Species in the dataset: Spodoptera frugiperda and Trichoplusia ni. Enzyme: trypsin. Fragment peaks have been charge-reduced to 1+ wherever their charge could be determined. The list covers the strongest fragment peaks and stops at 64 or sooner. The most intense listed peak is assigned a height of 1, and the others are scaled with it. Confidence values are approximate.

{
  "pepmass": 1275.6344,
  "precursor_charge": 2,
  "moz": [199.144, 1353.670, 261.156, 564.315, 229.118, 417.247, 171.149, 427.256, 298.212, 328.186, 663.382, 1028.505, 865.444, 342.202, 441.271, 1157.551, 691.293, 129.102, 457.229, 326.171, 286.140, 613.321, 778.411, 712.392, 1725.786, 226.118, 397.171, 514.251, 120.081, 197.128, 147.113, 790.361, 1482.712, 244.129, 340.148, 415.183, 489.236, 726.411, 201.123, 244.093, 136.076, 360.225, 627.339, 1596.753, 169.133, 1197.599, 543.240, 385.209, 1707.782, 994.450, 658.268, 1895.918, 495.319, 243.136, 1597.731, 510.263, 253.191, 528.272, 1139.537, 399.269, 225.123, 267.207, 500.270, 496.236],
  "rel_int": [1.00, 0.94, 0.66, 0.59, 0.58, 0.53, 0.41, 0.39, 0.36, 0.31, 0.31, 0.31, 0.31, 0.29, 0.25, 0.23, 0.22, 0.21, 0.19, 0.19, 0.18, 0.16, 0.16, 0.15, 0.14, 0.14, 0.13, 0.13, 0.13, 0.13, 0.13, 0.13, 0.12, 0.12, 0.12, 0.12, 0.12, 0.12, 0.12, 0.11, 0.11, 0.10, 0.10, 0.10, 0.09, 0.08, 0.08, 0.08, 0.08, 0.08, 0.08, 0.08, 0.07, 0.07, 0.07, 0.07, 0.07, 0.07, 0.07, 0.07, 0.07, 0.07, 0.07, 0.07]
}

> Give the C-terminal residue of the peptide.
K, that is, lysine.

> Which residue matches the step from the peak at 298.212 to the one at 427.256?
The residue matching the gap of 129.044 is glutamate (E), residue mass 129.043.

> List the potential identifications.
#1 VVVELDGLENEPVEYSDVFGVNK (99%)

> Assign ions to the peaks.
147.113 y_1, 261.156 y_2, 360.225 y_3, 417.247 y_4, 564.315 y_5, 663.382 y_6, 778.411 y_7, 865.444 y_8, 1028.505 y_9, 1157.551 y_10, 1353.670 y_12, 1482.712 y_13, 1596.753 y_14, 1725.786 y_15, 1895.918 y_17, 199.144 b_2, 298.212 b_3, 427.256 b_4, 712.392 b_7, 1197.599 b_11, 129.102 y_1-H2O, 244.129 y_2-NH3, 1139.537 y_10-H2O, 790.361 y_14-NH3 2+, 1707.782 y_15-H2O, 171.149 a_2, 169.133 internal PV-CO, 197.128 internal PV, 201.123 internal VE-CO, 225.123 internal EL-H2O, 229.118 internal VE, 243.136 internal EL, 244.093 internal EN, 286.140 internal LDG, 326.171 internal EPV, 328.186 internal VVE, 342.202 internal VEL, 415.183 internal ELDG, 441.271 internal VVEL, 457.229 internal VELD, 489.236 internal PVEY, 691.293 internal PVEYSD, 120.081 Imm-F, 136.076 Imm-Y

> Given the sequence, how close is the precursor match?
Theoretical m/z = 1275.6341, thus error = +0.2 ppm.